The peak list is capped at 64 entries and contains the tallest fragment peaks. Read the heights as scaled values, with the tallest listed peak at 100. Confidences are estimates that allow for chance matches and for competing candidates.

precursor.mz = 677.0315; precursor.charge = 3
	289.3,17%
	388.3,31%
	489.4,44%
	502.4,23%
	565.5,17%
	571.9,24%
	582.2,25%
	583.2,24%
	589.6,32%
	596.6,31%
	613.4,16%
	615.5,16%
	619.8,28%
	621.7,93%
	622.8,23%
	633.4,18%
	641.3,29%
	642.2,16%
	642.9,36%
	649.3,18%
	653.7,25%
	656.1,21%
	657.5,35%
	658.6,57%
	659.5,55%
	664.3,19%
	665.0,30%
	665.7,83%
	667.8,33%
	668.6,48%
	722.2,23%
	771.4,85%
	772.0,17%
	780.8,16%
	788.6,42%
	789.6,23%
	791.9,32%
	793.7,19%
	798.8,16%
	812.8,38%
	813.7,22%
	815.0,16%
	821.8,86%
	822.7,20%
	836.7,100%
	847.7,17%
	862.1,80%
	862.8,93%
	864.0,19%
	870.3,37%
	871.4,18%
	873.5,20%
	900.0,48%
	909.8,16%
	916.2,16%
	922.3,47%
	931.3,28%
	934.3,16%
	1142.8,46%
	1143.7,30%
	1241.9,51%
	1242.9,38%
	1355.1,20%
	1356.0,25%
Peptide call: APPSTFLEADLVLWTVGGR
Estimated confidence: very likely
Modified residues: none; Formula: C94H145N23O27; Backbone bonds with an ion: 7 of 18; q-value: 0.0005; Order not shown by the fragments: A1-P2, P3-L7, E8-L11, L13-W14, G17-R19
Annotation: 289.3 y3, 388.3 y4, 489.4 y5, 571.9 b11^2, 621.7 b12^2, 658.6 y12^2, 771.4 b14^2, 788.6 y7, 789.6 y7 iso1, 812.8 b15-H2O^2, 821.8 b15^2, 931.3 y17^2, 1142.8 b11, 1143.7 b11 iso1, 1241.9 b12, 1242.9 b12 iso1

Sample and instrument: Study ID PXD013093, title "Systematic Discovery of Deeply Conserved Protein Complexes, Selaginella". The sample is from Selaginella moellendorffii. The sample: run type: fraction series; material: green tissue; extract: native protein extract, size exclusion chromatography; fraction: SEC fraction 20. The proteins were cleaved with trypsin. Run on Orbitrap Fusion Lumos. Fragment tolerance: 0.5 m/z.